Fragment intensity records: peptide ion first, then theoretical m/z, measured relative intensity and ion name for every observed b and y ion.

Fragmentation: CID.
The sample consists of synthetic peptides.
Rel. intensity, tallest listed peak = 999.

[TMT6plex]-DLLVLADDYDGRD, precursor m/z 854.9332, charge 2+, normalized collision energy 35
788.4144;999 = b12++
740.2845;749 = y6
625.2576;559 = y5
969.5818;539 = b7
670.4337;529 = b4
1084.6088;480 = b8
347.1674;460 = y3
571.3653;440 = b3
783.5178;410 = b5
1362.6990;380 = b10
1039.4327;290 = y9
345.1971;230 = b1
458.2812;230 = b2
626.2962;210 = y11++
926.3486;210 = y8
1138.5011;200 = y10
1364.6692;190 = y12
1251.5852;110 = y11
682.8383;80 = y12++
1247.6721;60 = b9
462.1943;40 = y4
569.7542;20 = y10++
1419.7205;20 = b11
520.2200;10 = y9++

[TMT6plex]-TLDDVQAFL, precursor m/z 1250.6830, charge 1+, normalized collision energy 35
1119.5884;999 = b8
972.5200;959 = b7
674.3558;829 = b4
901.4828;729 = b6
773.4243;370 = b5
559.3289;320 = b3
444.3019;40 = b2
577.3344;20 = y5

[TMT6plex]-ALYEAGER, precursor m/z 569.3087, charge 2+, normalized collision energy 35
706.3973;999 = b4
432.2201;849 = y4
963.4985;769 = b7
777.4344;290 = b5
837.4101;280 = y7
414.2914;270 = b2
301.2073;230 = b1
724.3260;220 = y6
175.1190;210 = y1
834.4559;200 = b6
577.3547;150 = b3
361.1830;30 = y3
304.1616;20 = y2

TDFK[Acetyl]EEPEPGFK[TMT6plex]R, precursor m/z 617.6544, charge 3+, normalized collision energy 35
659.3536;999 = y9++
530.3110;687 = y7++
594.8323;468 = y8++
744.4064;395 = y10++
417.2634;239 = y5++
660.2932;239 = b11++
817.9406;187 = y11++
534.2559;135 = b4
792.3410;83 = b6
663.2985;73 = b5
586.7590;52 = b10++
364.1503;31 = b3
1018.4364;31 = b8
217.0819;21 = b2
481.7847;21 = y6++
875.4541;10 = y12++

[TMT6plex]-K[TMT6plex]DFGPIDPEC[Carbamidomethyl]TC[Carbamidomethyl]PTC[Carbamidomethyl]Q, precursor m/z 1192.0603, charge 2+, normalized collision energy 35
1231.7087;999 = b7
1152.4119;519 = y9
702.4550;110 = b2
1116.6818;100 = b6
505.2075;90 = y4
926.3165;50 = y7
849.5234;40 = b3
906.5449;40 = b4
1119.0258;40 = b15++
1457.8041;40 = b9
587.4281;30 = b1
665.2382;30 = y5
939.9601;30 = b12++
1039.0104;30 = b14++
1267.4388;30 = y10
988.4865;20 = b13++
1534.5970;20 = y13
1681.6655;20 = y14
1878.9131;20 = b12
1477.5756;10 = y12
1718.8823;10 = b11